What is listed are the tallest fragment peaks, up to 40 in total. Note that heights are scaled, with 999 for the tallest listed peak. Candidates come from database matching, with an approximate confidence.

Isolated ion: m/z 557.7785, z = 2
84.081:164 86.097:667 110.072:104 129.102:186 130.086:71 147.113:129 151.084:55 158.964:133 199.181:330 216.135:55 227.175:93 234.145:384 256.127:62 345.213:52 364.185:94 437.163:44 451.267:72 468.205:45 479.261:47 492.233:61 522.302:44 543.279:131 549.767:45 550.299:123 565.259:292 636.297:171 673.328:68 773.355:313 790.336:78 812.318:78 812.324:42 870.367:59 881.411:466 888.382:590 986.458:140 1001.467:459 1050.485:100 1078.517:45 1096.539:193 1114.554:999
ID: ILDHAPPDSK with a sodium ion in place of a proton (+21.982 Da) (unlocalised)
Confidence: 90%
Other candidates: -
Protein match: Putative heme-copper oxidase subunit II (coxB, A0A060HPG5) | Protein positions: 31-40 | Organism: Nitrososphaera viennensis
Peak labels:
84.081	imm K-NH3
86.097	imm L/I
110.072	imm H
129.102	y1-H2O
130.086	y1-NH3
147.113	y1
199.181	a2
216.135	y2-H2O
227.175	b2
234.145	y2
451.267	a4
468.205	y4
479.261	b4
492.233	y9-H2O²⁺
522.302	a5
550.299	b5
565.259	y5
636.297	y6
773.355	y7
870.367	y8-H2O
881.411	b8
888.382	y8
1001.467	y9
1114.554	prec

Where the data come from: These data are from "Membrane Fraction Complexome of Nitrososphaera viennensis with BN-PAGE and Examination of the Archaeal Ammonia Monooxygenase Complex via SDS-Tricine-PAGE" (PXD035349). Material from Nitrososphaera viennensis EN76 was analysed. Recorded for this sample: strain: EN76; material: membrane fraction; medium: freshwater medium with ammonium chloride and pyruvate; setting: continuous bioreactor culture; extract: n-dodecyl-beta-D-maltoside solubilised membrane proteins, gel bands. Enzymatic digestion was performed using trypsin. MS used: Q Exactive HF. Where isotope peaks gave a fragment's charge, it was converted to its singly charged m/z.